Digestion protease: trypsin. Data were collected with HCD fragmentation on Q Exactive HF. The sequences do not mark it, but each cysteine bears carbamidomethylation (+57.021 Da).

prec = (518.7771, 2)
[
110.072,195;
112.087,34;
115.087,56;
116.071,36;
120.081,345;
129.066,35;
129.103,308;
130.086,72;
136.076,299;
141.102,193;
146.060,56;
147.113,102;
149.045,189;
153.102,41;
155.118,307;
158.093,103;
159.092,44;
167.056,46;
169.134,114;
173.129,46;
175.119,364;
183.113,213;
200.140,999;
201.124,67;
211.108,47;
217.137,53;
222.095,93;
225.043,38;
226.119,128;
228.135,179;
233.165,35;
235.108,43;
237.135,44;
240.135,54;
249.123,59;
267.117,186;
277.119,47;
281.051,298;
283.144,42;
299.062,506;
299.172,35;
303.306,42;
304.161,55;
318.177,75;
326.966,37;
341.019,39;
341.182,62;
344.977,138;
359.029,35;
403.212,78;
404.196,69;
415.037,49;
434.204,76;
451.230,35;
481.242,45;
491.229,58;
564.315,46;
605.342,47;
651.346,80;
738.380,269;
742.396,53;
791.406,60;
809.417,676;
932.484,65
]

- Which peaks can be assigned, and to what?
  112.087 [imm(R-NH3)]; 120.081 [imm(F)]; 158.093 [y1-NH3]; 173.129 [int(SI-CO)]; 175.119 [y1]; 183.113 [int(SI-H2O)]; 200.140 [a2]; 201.124 [int(SI)]; 211.108 [b2-NH3]; 228.135 [b2]; 249.123 [int(FE-CO)]; 277.119 [int(FE)]; 299.172 [b3]; 304.161 [y2]; 434.204 [y3-NH3]; 451.230 [y3]; 564.315 [y4]; 651.346 [y5]; 738.380 [y6]; 791.406 [y7-H2O]; 809.417 [y7]

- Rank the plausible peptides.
  NIASSIFER (almost certain)

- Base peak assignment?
  The ion a2 accounts for m/z 200.140: the first 2 residues (NI), charge 1+, minus CO.

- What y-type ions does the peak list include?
  y1, y2, y3, y4, y5, y6 and y7.

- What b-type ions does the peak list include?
  b2 and b3.